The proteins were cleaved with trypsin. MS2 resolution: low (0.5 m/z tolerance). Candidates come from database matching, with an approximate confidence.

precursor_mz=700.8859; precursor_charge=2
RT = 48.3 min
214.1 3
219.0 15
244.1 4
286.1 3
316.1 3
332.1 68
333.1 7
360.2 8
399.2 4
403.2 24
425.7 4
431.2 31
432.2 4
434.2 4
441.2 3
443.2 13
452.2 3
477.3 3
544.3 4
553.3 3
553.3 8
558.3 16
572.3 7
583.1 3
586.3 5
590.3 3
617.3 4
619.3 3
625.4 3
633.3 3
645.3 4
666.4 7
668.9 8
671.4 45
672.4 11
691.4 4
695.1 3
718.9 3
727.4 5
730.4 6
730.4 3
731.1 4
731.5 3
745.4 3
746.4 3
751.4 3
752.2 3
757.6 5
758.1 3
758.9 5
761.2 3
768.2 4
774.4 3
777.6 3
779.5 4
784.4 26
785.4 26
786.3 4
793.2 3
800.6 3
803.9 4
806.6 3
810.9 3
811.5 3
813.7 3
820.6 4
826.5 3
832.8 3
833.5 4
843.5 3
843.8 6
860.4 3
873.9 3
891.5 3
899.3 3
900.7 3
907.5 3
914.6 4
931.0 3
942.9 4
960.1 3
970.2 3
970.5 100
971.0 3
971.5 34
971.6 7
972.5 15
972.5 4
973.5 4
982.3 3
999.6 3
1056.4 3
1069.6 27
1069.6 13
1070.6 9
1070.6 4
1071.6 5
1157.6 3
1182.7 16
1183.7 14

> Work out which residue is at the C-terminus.
K (lysine).

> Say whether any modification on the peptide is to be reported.
Yes, namely oxidation on M2.

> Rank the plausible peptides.
AM[Oxidation]LVWLLDAQPK, probability 99%

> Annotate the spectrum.
219.0 = b2 | 244.1 = y2 | 332.1 = b3 | 403.2 = a4 | 431.2 = b4 | 432.2 = b4 iso1 | 443.2 = y4 | 558.3 = y5 | 617.3 = b5 | 671.4 = y6 | 672.4 = y6 iso1 | 730.4 = b6 | 784.4 = y7 | 843.5 = b7 | 970.5 = y8 | 1069.6 = y9 | 1157.6 = b10 | 1182.7 = y10 | 1183.7 = y10 iso1

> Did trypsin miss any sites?
The peptide contains none.

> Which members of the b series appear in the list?
b2, b3, b4, b5, b6, b7 and b10.

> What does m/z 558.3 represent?
The peak at m/z 558.3 is assigned to y5, which represents the last 5 residues (DAQPK), charge 1+.

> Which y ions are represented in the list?
y2, y4, y5, y6, y7, y8, y9 and y10.